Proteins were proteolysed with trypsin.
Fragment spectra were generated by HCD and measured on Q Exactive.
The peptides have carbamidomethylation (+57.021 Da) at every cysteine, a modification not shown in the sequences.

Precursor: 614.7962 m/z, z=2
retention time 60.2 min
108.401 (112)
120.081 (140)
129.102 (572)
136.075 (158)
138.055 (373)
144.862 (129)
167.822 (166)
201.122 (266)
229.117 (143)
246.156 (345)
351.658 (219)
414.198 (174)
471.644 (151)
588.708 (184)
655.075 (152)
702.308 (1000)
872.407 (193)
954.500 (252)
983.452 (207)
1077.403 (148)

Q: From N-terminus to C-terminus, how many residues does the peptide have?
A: 11 residues in total.

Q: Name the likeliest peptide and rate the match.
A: VEQGIPEDDAR 99%

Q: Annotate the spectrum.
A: y2 +AR 246.156; y6 702.308; y6^2+ 351.658; y8 +GI 872.407; b2 +VE 229.117; b4 +QG 414.198; y9-NH3 983.452; a2 201.122